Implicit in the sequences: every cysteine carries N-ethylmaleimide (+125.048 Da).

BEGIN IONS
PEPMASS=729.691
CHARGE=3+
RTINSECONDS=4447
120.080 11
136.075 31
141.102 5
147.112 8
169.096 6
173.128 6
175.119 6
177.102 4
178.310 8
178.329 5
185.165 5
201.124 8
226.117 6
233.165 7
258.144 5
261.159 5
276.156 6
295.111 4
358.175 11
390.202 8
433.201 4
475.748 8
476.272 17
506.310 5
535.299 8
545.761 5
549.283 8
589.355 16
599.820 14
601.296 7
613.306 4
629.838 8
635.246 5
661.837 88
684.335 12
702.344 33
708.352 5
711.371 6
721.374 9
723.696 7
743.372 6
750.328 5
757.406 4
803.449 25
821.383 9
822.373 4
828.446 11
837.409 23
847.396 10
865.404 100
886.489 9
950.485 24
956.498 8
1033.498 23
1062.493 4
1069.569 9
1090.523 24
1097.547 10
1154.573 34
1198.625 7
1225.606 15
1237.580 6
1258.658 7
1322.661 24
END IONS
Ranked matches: {"VRTDETYPAGFM[+15.9949]DVISIEK": "99%"}
Modifications: oxidation on M12
Chemical formula: C96H151N23O33S
Matched intensity: 80%
Bond coverage: 13 of 18
Residues the ladder does not order: V1-E5, S16-I17
Assignments: 120.080 b2-NH3++, 136.075 immonium Y, 141.102 PA-CO internal, 147.112 y1, 169.096 PA internal, 173.128 IS-CO internal, 201.124 IS internal, 226.117 PAG internal, 258.144 y2-H2O, 276.156 y2, 295.111 FM[+15.9949] internal, 433.201 b7++, 475.748 y8++, 476.272 y4, 545.761 b10++, 549.283 y9++, 589.355 y5, 601.296 b5, 613.306 y11++, 629.838 y12-CH4SO++, 635.246 PAGFM[+15.9949]D internal, 661.837 y12++, 684.335 b6-H2O, 702.344 b6, 711.371 y13-CH4SO++, 723.696 prec-H2O+++, 743.372 y13++, 750.328 b13++, 803.449 y7, 837.409 a7, 847.396 b7-H2O, 865.404 b7, 886.489 y8-CH4SO, 950.485 y8, 1033.498 b9, 1090.523 b10, 1097.547 y9, 1154.573 y10, 1225.606 y11, 1237.580 b11, 1322.661 y12

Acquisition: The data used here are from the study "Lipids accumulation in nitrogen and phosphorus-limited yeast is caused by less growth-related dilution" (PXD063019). The study's record names Yarrowia lipolytica and Rhodotorula toruloides. Sample details: strain: IFO0880; material: cells; method: label-free data-dependent acquisition, Orbitrap Fusion Lumos. The digestion used trypsin. Ion dissociation was performed by HCD.